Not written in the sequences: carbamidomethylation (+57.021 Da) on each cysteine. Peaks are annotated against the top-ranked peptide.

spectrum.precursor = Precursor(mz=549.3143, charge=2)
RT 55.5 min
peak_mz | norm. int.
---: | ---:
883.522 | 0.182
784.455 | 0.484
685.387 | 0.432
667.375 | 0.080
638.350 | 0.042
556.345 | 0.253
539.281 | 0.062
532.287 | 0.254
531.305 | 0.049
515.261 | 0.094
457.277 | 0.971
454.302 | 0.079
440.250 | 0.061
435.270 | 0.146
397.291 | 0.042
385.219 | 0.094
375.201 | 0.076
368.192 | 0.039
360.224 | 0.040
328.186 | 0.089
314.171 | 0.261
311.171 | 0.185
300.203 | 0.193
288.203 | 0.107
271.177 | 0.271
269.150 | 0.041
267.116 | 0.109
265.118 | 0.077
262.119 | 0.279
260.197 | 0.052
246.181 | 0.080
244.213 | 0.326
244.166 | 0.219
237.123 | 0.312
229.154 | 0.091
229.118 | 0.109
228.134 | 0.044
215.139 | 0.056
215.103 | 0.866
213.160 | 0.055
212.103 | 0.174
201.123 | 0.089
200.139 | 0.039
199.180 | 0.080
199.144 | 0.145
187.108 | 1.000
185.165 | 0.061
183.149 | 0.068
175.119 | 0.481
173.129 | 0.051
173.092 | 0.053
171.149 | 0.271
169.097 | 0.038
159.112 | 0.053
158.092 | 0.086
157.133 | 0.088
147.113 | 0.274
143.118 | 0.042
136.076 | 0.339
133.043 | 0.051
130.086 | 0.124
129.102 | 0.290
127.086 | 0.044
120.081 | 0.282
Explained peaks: [(147.11, "y1"), (246.18, "y2"), (360.22, "y3"), (457.28, "y4"), (556.35, "y5"), (685.39, "y6"), (784.46, "y7"), (883.52, "y8"), (215.10, "b2"), (314.17, "b3"), (129.10, "y1-H2O"), (130.09, "y1-NH3"), (229.15, "y2-NH3"), (440.25, "y4-NH3"), (667.38, "y6-H2O"), (187.11, "a2"), (171.15, "internal VV-CO"), (199.14, "internal VV"), (201.12, "internal VE-CO"), (212.10, "internal PN"), (229.12, "internal VE"), (311.17, "internal VPN"), (328.19, "internal VVE")]
Peptide candidates:
1) DVVVEVPNVK (prob. 0.99)
Chemical formula: C49H84N12O16
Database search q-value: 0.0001
Taxon: Entamoeba histolytica
Precursor neutral mass: 1096.614 Da
Residues whose order the peaks leave open: D1-V2

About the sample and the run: The biological source of the sample is Entamoeba histolytica HM-1:IMSS. Experimental condition: strain: HM-1:IMSS; material: trophozoites; genotype: HA-EhRacM overexpression; treatment: DSP crosslinking; medium: BIS medium; extract: anti-HA co-immunoprecipitation eluate. The sample was digested using trypsin. Data were collected on Orbitrap Fusion Lumos.